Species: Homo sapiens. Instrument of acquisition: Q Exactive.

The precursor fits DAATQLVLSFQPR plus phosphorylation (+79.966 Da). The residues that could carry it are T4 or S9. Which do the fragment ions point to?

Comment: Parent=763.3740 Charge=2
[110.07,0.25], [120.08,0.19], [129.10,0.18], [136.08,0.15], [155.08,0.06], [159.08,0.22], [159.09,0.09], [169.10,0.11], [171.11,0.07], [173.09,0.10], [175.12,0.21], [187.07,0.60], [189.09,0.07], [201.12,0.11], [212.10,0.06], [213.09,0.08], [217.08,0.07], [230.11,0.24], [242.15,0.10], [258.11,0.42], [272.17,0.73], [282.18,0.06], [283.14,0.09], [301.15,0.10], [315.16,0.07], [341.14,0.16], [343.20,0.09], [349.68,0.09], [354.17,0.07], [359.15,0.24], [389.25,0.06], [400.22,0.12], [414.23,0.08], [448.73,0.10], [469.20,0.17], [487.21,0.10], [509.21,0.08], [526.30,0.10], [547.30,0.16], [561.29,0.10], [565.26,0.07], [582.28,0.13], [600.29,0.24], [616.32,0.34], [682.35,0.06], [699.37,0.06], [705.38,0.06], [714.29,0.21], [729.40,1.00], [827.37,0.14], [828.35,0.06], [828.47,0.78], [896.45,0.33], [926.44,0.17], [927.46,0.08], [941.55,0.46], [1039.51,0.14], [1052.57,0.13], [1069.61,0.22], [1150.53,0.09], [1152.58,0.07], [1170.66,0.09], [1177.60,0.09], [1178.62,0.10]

S9 fits b4 at 359.15, b6 at 600.29 and y5 at 714.29; the alternative, T4, fails to. Modified at S9: DAATQLVLS[Phospho]FQPR.

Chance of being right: 99%
Peak identities: imm. F at 120.08, internal AT-18 at 155.08, a2 at 159.08, internal AT at 173.09, y1 at 175.12, b2 at 187.07, a3 at 230.11, internal QL at 242.15, b3 at 258.11, y2 at 272.17, internal ATQ-18 at 283.14, internal ATQ at 301.15, b4-18 at 341.14, internal TQL at 343.20, b4 at 359.15, y3 at 400.22, internal ATQL at 414.23, b5-18 at 469.20, b5 at 487.21, y4 at 547.30, b6-18 at 582.28, b6 at 600.29, y5-98 at 616.32, b7 at 699.37, y5 at 714.29, y6-98 at 729.40, y6 at 827.37, y7-98 at 828.47, y7 at 926.44, y8-98 at 941.55, y8 at 1039.51, y9-98 at 1069.61, y10-98 at 1170.66